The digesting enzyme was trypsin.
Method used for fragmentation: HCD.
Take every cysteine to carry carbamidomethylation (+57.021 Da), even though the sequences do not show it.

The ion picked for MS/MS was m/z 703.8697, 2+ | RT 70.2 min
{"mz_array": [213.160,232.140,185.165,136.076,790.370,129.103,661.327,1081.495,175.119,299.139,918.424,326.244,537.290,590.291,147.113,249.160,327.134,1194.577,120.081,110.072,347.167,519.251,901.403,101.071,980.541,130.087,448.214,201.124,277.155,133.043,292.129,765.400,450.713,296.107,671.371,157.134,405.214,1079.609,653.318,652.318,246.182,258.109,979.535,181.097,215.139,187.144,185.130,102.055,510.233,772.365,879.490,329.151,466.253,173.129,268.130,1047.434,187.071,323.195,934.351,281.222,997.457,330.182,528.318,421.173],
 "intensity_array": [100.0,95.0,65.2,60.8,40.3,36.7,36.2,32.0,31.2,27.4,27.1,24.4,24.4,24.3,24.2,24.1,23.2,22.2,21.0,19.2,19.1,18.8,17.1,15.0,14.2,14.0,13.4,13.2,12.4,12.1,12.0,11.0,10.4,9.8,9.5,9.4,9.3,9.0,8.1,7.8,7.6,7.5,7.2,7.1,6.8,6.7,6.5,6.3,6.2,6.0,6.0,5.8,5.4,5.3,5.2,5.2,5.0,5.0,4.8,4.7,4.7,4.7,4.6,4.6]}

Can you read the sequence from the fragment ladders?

Precursor m/z 703.8697 at 2+ works out to 1405.725 Da neutral mass.

Beginning at water plus a proton (19.018), read the y ions from the C-terminus:
y1 175.119: +156.101 = R
y2 232.140: +57.021 = G
y3 347.167: +115.027 = maybe D
y4 448.214: +101.047 = T
y5 519.251: +71.037 = A
y6 590.291: +71.040 = A
y7 661.327: +71.036 = A
y8 790.370: +129.043 = E
y9 918.424: +128.054 = Q
y10 1081.495: +163.071 = Y
y11 1194.577: +113.082 = L/I
The gap from the last y ion to the whole peptide (MH+) is 212.16, which corresponds to a mass that would fit L/I + V

With a proton (1.007) as the starting point, the b ladder from the N-terminus reads:
b2 213.160: +212.153 = a mass that would fit L/I + V
b3 326.244: +113.084 = L/I

From these steps alone: [212.153]LYQEAAAT[115.027]GR. Read L as L or I.

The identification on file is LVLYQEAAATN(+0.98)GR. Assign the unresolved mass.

LV weighs 212.152, for the gap of 212.153.
N(+0.98) weighs 115.027, for the gap of 115.027.
Total: 1405.720 Da calculated, 1405.725 Da from the precursor.

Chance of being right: 0.99
Fragment matches:
* 101.071 = imm(Q)
* 102.055 = imm(E)
* 136.076 = imm(Y)
* 175.119 = y1
* 185.165 = a2
* 213.160 = b2
* 232.140 = y2
* 249.160 = int LY-CO
* 258.109 = int QE
* 277.155 = int LY
* 292.129 = int YQ
* 326.244 = b3
* 347.167 = y3
* 405.214 = int LYQ
* 421.173 = int YQE
* 448.214 = y4
* 450.713 = y9-H2O^2
* 519.251 = y5
* 590.291 = y6
* 661.327 = y7
* 772.365 = y8-H2O
* 790.370 = y8
* 901.403 = y9-NH3
* 918.424 = y9
* 1081.495 = y10
* 1194.577 = y11